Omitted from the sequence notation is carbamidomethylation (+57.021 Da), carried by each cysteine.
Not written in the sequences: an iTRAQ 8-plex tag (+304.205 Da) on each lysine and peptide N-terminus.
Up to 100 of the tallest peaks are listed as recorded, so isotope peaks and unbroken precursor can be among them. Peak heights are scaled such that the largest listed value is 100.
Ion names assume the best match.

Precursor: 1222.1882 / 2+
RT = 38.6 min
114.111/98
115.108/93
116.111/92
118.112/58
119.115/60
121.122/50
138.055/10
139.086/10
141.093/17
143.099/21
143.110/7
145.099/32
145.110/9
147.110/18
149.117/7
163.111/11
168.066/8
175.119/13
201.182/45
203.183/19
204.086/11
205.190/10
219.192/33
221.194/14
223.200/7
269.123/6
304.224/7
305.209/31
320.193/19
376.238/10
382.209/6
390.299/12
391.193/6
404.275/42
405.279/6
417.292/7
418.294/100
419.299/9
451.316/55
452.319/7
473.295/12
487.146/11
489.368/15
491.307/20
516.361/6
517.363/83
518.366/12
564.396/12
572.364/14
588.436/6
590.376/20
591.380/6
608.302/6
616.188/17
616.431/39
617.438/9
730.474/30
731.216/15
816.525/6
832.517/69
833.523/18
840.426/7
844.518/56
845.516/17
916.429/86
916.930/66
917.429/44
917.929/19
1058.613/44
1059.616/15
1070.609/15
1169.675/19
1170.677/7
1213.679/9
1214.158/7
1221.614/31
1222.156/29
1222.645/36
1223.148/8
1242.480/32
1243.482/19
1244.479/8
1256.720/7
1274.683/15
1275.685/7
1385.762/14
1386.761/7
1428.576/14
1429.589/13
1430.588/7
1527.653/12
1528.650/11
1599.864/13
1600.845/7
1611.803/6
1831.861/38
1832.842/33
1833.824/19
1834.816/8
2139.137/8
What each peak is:
| m/z | ion |
|---|---|
| 451.32 | y(1) |
| 564.40 | y(2) |
| 832.52 | y(5) |
| 1058.61 | y(7) |
| 1274.68 | y(9) |
| 1599.86 | y(12) |
| 418.29 | b(1) |
| 517.36 | b(2) |
| 616.43 | b(3) |
| 730.47 | b(4) |
| 844.52 | b(5) |
| 1070.61 | b(7) |
| 1169.68 | b(8) |
| 1256.72 | b(9) |
| 1385.76 | b(10) |
| 390.30 | a(1) |
| 489.37 | a(2) |
| 588.44 | a(3) |
| 816.53 | a(5) |
| 1213.68 | prec-17^2 |
| 269.12 | int(PGN) |
| 382.21 | int(PGNI) |
| 608.30 | int(PEPGNI) |
| 114.11 | reporter ion |
| 115.11 | reporter ion |
| 116.11 | reporter ion |
| 118.11 | reporter ion |
| 119.12 | reporter ion |
| 121.12 | reporter ion |
| 419.30 | b(1)+i |
| 452.32 | y(1)+i |
| 518.37 | b(2)+i |
| 617.44 | b(3)+i |
| 833.52 | y(5)+i |
| 845.52 | b(5)+i |
| 1059.62 | y(7)+i |
| 1170.68 | b(8)+i |
| 1275.69 | y(9)+i |
| 1386.76 | b(10)+i |
Ranking: {"LVVNNPEVSEPEPGNIK": "confident"}
PTMs: only the fixed ones; Chemical formula: C94[13C]14H179N27[15N]2O34; Mass error: +1.6 ppm; Bond coverage: 12 of 16; Neutral mass: 2442.362 Da

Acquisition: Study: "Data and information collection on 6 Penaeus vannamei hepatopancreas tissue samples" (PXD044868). The sample material stems from Penaeus vannamei. Conditions of this sample: material: hepatopancreas; treatment: white spot syndrome virus infection; time: 12 h post infection. Proteins were cut into peptides with trypsin. Recorded on Q Exactive HF.